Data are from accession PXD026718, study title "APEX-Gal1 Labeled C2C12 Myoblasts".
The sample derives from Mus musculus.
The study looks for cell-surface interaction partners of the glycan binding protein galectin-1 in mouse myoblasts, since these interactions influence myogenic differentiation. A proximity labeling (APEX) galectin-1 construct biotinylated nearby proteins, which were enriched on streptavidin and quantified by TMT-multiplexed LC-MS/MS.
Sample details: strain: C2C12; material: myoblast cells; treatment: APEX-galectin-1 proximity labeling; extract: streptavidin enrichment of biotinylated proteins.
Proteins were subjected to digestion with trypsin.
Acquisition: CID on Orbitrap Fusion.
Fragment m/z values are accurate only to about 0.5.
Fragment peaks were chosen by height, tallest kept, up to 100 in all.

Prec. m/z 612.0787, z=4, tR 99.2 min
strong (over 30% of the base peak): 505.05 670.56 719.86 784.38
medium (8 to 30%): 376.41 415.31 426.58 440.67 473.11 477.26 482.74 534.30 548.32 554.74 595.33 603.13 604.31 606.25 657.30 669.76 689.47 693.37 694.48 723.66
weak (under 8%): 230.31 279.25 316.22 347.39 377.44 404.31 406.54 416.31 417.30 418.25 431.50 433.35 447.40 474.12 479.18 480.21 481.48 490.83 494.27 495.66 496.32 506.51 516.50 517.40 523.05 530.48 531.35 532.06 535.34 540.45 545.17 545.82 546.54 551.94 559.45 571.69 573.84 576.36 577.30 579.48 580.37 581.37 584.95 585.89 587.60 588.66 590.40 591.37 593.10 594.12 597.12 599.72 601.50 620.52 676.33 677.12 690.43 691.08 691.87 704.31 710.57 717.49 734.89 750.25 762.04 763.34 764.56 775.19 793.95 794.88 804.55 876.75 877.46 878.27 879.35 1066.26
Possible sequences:
#1 YDGK(+229.16)WEVDEMK(+229.16)ETK(+229.16) (99%)
PTMs: a TMT 6/10/11-plex tag on K4, a TMT 6/10/11-plex tag on K11 and a TMT 6/10/11-plex tag on K14 | Calculated monoisotopic mass: 2444.2866 Da | Precursor error: -0.4 ppm | Intensity explained: 36% | Bond coverage: 7 of 13 | Residues the ladder does not order: Y1-K4, D8-K11
Fragment assignments:
376.41: y1
377.44: y1 iso1
440.67: b5 2+
477.26: y2
505.05: b6 2+
554.74: b7 2+
606.25: y3
657.30: b12 3+
669.76: y7 2+
693.37: b4
719.86: y8 2+
784.38: y9 2+